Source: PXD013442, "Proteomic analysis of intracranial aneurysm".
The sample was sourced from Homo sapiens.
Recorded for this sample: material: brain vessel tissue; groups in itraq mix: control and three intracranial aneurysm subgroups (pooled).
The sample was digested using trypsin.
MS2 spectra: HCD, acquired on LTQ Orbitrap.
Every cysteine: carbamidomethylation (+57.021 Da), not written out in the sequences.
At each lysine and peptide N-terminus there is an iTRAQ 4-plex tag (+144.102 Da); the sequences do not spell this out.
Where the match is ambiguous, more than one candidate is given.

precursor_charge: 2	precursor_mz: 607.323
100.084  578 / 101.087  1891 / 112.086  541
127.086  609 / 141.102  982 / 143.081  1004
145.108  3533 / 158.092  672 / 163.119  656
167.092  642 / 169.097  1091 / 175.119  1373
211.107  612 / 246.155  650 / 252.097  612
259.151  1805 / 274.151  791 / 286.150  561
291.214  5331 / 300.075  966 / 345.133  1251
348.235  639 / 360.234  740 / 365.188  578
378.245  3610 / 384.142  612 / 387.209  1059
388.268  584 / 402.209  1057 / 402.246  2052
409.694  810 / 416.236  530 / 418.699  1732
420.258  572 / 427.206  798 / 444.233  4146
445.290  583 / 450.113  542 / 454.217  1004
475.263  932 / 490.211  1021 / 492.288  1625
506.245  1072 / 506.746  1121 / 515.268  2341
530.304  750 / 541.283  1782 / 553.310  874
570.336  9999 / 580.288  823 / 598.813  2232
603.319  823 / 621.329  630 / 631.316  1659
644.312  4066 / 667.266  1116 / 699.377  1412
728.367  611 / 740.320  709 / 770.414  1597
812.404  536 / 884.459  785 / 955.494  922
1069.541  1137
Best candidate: NANAEPAVQR, 99%
Mods: only the fixed ones
Species: Homo sapiens
Peaks accounted for: 112.086 (R-NH3 immonium), 141.102 (int PA-CO), 145.108 (tag ion), 158.092 (y1-NH3), 169.097 (int PA), 175.119 (y1), 259.151 (b1), 286.150 (y2-NH3), 402.246 (y3), 416.236 (a3), 427.206 (b3-NH3), 444.233 (b3), 515.268 (b4), 553.310 (y5-NH3), 570.336 (y5), 598.813 (precursor-NH3++), 644.312 (b5), 699.377 (y6), 770.414 (y7), 812.404 (b7), 884.459 (y8), 955.494 (y9)